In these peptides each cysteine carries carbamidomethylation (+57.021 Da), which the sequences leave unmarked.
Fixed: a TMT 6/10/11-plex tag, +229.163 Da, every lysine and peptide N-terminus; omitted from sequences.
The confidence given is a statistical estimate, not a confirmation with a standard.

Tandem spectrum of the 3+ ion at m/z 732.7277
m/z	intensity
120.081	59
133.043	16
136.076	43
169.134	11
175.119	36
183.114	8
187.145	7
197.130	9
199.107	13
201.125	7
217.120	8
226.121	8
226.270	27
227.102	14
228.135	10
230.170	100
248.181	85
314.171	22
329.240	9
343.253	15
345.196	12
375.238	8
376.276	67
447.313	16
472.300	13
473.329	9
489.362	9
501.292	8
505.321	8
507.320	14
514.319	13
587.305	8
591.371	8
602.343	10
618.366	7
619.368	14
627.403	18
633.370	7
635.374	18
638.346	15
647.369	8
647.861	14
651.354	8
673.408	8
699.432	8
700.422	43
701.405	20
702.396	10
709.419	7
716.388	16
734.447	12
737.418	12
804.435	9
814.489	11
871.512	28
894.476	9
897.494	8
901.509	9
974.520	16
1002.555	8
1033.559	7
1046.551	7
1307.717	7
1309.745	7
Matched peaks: 230.170 is tag ion, 376.276 is y1, 871.512 is b7, 701.405 is b5, 635.374 is y3, 133.043 is Imm-C(cam), 507.320 is y2, 734.447 is y4, 814.489 is b6, 602.343 is b4, 329.240 is b1, 894.476 is y5, 501.292 is b3, 673.408 is a5, 1002.555 is b8
Putative peptide: VGDTVLGMATQCVQMK (confidence 0.90)
Monoisotopic mass: 2195.1518 Da
Backbone bonds with an ion: 12 of 15
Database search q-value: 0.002
Source protein: Protein argonaute-2 (AGO2, Q9UKV8)
Position in protein: 535-550
Organism: Homo sapiens
Order taken from the database: G2-D3, A9-Q11

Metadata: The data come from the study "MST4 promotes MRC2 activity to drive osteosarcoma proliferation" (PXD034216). Origin (species): Homo sapiens. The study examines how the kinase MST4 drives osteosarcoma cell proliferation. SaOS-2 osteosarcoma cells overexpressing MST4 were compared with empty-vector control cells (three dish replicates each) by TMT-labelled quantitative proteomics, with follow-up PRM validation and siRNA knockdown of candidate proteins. The sample: strain: SaOS-2; material: osteosarcoma cells; tmt mix: MST4 overexpression and empty vector control, three replicates each. Proteolytic enzyme: trypsin. Setup: Orbitrap Fusion, HCD.